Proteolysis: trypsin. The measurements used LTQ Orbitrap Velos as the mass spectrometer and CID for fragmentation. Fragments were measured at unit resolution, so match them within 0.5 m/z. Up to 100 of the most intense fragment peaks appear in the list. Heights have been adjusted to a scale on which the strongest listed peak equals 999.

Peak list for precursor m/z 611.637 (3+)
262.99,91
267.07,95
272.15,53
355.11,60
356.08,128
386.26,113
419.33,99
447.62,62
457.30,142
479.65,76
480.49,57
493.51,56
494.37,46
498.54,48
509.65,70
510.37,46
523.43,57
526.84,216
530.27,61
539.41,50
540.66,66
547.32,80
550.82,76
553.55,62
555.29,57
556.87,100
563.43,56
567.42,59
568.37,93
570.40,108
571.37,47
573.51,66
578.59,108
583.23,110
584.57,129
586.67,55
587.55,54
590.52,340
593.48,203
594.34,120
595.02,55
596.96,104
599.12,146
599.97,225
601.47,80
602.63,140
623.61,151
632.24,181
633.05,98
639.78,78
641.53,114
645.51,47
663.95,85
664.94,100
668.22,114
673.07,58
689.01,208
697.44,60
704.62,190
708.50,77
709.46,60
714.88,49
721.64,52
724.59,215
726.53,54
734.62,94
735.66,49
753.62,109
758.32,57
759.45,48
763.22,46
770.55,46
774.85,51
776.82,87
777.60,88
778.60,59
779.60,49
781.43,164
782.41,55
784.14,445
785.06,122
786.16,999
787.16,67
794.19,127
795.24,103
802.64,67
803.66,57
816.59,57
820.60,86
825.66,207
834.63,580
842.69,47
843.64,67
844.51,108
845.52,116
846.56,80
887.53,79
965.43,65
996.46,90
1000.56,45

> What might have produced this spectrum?
DM(ox)YEIIKESDKVVTF
Estimated confidence: firm, 99%

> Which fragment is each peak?
262.99 b2, 267.07 y2, 526.84 y9²⁺, 555.29 b4, 593.48 y5, 668.22 b5, 704.62 y12²⁺, 708.50 y6, 734.62 b12²⁺, 781.43 b6, 782.41 b6+i, 784.14 b13²⁺, 786.16 y13²⁺, 825.66 b14-H2O²⁺, 834.63 b14²⁺

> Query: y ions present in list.
y2, y5, y6, y9, y12 and y13.

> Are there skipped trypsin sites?
Yes, 2: after K7 and K11.

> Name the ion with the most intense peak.
The ion observed at m/z 786.16 is y13²⁺. It represents the last 13 residues (YEIIKESDKVVTF), charge 2+.

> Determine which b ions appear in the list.
b2, b4, b5, b6, b12, b13 and b14.